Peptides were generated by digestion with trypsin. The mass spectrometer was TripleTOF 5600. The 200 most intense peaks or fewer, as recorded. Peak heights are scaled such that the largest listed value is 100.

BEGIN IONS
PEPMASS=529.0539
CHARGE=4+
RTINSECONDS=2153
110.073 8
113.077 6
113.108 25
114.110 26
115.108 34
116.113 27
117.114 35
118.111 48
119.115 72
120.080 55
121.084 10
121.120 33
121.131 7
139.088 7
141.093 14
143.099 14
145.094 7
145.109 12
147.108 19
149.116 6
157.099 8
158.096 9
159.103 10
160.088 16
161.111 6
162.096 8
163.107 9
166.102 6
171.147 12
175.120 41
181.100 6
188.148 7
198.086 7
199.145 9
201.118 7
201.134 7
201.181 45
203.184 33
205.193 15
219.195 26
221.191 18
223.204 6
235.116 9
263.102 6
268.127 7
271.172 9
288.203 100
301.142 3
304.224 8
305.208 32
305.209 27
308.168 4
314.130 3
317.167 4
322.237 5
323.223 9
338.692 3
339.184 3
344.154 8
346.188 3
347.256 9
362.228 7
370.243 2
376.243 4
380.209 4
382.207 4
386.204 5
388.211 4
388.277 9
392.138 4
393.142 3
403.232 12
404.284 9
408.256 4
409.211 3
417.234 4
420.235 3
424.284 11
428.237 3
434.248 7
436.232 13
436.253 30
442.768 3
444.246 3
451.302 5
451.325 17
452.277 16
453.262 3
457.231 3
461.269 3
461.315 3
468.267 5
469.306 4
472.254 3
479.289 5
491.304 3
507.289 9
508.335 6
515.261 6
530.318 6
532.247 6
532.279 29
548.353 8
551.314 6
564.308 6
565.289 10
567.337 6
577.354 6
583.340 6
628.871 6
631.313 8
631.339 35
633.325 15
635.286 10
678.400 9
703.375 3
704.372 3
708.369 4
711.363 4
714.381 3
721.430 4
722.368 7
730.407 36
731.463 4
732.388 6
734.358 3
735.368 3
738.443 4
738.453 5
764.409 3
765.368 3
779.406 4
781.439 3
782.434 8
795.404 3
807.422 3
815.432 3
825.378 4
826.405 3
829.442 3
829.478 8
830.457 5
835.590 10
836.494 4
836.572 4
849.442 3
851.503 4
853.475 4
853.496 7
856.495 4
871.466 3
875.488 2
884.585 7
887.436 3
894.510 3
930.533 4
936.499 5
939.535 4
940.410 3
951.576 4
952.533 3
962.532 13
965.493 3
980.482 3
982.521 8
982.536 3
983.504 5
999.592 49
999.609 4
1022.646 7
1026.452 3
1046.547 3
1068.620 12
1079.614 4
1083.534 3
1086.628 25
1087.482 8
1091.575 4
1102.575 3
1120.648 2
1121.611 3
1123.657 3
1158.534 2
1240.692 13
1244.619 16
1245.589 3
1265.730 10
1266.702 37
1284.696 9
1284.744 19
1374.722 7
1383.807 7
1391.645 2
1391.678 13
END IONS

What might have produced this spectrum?
[+304.2054]-FK[+304.2054]DSPTVVVEDLR
ID confidence: confident

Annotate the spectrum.
113.11 = reporter, 114.11 = reporter, 115.11 = reporter, 116.11 = reporter, 117.11 = reporter, 118.11 = reporter, 119.12 = reporter, 121.12 = reporter, 175.12 = y1, 271.17 = y2-NH3, 288.20 = y2, 386.20 = y3-NH3, 403.23 = y3, 424.28 = a1, 452.28 = b1, 457.23 = int(VEDL), 491.30 = b3-H2O++, 532.28 = y4, 583.34 = b5-H2O++, 631.34 = y5, 730.41 = y6, 829.48 = y7, 884.59 = b2, 930.53 = y8, 999.59 = b3, 1068.62 = b4-H2O, 1086.63 = b4, 1284.74 = b6, 1383.81 = b7

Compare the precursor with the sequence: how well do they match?
The error is -8.3 ppm relative to the theoretical m/z of 529.0583.

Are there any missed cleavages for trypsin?
No cut occurred after K2, so the count is 1.

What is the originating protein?
Arf-GAP with coiled-coil, ANK repeat and PH domain-containing protein 2 (Acap2, Q6ZQK5), residues 302 to 314.

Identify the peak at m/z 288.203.
Peak at m/z 288.203, assigned y2: the last 2 residues (LR), charge 1+.